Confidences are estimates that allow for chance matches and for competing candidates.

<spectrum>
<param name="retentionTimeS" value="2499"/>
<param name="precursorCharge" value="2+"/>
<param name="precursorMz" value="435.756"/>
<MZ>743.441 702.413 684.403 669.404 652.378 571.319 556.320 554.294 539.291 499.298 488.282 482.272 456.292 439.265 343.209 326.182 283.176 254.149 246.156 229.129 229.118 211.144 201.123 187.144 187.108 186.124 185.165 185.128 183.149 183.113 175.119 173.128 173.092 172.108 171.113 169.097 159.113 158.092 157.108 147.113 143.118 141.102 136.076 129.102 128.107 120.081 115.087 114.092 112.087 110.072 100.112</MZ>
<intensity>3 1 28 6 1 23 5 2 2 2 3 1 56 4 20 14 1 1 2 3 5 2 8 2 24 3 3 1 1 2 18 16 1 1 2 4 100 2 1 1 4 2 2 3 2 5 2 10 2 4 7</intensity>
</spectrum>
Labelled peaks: 112.087 (immonium R-NH3) | 157.108 (y1-H2O) | 158.092 (y1-NH3) | 159.113 (a2) | 169.097 (b2-H2O) | 175.119 (y1) | 183.149 (int. LP-CO) | 187.108 (b2) | 201.123 (int. LD-CO) | 211.144 (int. LP) | 229.118 (int. LD) | 229.129 (y2-NH3) | 246.156 (y2) | 326.182 (y3-NH3) | 343.209 (y3) | 439.265 (y4-NH3) | 456.292 (y4) | 554.294 (y5-NH3) | 571.319 (y5) | 684.403 (y6)
Peptide matches:
  SVLDLPAR [confident, 99%]
Formula: C38H67N11O12
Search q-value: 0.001
Residues the ladder does not order: S1-V2

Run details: This one is from Synechococcus elongatus PCC 7942 = FACHB-805. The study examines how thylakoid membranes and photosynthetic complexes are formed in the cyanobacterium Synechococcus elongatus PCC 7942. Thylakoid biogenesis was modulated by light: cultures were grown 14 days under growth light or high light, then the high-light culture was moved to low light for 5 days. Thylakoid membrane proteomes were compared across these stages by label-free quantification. Conditions of this sample: strain: PCC 7942; material: isolated thylakoid membranes; genotype: wild type; medium: BG11; treatment: growth light (40 µmol photons m-2 s-1); time: 14 days. The proteins underwent trypsin digestion. Measurements were performed with Q Exactive as the instrument.